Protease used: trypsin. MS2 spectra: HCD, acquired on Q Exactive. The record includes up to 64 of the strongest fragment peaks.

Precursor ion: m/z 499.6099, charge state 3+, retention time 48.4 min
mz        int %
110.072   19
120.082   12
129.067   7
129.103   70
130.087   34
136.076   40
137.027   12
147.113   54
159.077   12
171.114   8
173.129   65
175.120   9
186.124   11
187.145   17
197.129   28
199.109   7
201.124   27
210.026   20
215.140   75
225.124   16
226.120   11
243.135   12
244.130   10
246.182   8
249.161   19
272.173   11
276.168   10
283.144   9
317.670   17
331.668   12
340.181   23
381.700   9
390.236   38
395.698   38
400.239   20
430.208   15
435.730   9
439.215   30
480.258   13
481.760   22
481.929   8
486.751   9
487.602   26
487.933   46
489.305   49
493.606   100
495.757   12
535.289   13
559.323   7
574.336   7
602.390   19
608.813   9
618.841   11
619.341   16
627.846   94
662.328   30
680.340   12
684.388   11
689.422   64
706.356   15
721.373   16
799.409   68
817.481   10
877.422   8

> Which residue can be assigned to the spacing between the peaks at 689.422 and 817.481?
A residue mass of 128.059, that of glutamine (Q), matches the observed gap of 128.059.

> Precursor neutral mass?
A neutral mass of 1495.808 Da follows from (m/z − 1.00728) × 3.

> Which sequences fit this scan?
ELGKDHQSIVGSVK (high)

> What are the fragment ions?
immonium H	110.07
y1-H2O	129.10
y1-NH3	130.09
y1	147.11
internal LG	171.11
internal SI-CO	173.13
internal GK	186.12
internal SI	201.12
a2	215.14
b2-H2O	225.12
b2	243.14
internal KD	244.13
y2	246.18
b6-H2O^2+	331.67
y4	390.24
b7-H2O^2+	395.70
y8-H2O^2+	400.24
b8-H2O^2+	439.22
y5	489.31
parent-H2O^3+	493.61
b9-H2O^2+	495.76
y10^2+	535.29
y6	602.39
y12-H2O^2+	618.84
y12^2+	627.85
b6-H2O	662.33
b6	680.34
y13^2+	684.39
y7	689.42
y8	817.48
b8-H2O	877.42

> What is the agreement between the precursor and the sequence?
The calculated m/z equals 499.6071; accordingly, the error equals +5.6 ppm.

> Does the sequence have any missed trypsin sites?
Missed cleavages: 1; C-terminal to K4.

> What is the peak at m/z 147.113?
The peak at m/z 147.113 is assigned to y1, which represents the last residue (K), charge 1+.

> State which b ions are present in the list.
b2 and b6.